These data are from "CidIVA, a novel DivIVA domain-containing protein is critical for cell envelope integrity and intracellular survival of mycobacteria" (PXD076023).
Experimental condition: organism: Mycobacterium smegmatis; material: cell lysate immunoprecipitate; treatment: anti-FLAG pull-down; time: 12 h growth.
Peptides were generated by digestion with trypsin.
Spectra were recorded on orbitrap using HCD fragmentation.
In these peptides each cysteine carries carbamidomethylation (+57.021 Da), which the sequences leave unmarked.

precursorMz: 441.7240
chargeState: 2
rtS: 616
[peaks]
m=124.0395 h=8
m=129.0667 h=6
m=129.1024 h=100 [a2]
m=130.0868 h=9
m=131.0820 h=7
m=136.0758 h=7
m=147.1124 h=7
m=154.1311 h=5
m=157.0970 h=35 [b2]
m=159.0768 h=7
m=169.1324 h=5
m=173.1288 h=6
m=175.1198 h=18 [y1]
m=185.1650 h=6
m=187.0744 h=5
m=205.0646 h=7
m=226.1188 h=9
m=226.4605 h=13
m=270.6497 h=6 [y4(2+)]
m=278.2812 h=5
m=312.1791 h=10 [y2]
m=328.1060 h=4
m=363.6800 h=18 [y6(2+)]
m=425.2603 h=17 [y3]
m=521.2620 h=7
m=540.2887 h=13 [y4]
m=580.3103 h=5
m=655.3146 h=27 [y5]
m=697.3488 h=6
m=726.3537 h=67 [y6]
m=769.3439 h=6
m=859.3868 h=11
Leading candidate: GVADDLHR - near certain
Share of listed intensity explained: 67%; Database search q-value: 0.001; Observed mass: 881.433 Da